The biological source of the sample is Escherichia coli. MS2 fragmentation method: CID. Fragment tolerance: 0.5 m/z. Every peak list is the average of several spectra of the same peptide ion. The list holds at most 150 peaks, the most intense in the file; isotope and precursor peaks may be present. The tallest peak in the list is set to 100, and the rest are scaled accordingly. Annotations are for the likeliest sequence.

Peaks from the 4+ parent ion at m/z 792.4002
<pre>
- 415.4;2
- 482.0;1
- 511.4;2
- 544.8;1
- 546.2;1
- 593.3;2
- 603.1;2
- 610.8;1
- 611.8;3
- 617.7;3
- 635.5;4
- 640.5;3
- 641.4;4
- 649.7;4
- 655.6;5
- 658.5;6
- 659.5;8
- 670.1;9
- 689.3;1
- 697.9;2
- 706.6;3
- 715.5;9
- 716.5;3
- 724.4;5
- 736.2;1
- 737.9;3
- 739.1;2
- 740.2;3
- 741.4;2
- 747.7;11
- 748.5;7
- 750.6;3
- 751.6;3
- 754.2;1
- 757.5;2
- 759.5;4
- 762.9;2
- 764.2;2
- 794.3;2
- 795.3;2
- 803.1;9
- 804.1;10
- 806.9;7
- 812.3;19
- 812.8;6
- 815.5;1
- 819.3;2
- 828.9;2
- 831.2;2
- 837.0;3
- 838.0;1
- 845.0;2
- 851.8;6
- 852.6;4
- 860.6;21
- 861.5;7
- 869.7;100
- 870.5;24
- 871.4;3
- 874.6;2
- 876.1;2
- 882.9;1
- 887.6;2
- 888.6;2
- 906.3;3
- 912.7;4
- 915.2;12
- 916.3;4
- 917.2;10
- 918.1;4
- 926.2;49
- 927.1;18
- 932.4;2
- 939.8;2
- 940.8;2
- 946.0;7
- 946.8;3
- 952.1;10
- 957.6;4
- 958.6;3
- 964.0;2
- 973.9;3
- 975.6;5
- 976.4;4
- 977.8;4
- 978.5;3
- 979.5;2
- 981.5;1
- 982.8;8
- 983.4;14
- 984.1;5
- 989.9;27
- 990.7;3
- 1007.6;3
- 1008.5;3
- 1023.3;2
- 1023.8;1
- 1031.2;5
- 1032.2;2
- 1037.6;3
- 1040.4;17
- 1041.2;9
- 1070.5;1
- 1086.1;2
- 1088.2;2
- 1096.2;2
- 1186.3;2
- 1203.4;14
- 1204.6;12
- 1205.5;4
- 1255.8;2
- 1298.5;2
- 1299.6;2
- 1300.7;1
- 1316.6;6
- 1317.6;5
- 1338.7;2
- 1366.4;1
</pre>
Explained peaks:
y5: 635.5
y11^2: 670.1
b13^2: 715.5
b7: 759.5
y13-H2O^2: 803.1
y13^2: 812.3
y14-H2O^2: 860.6
y14^2: 869.7
b16^2: 915.2
y15-H2O^2: 917.2
y15^2: 926.2
y24^3: 952.1
b9: 975.6
y25^3: 989.9
y17^2: 1040.4
b11: 1203.4
b12: 1316.6
b12+i: 1317.6
y11: 1338.7
Call: SLLTNETSELDLLDQRPFDQTDFDILK
How sure: 0.99
Explained intensity: 47%
Species: Escherichia coli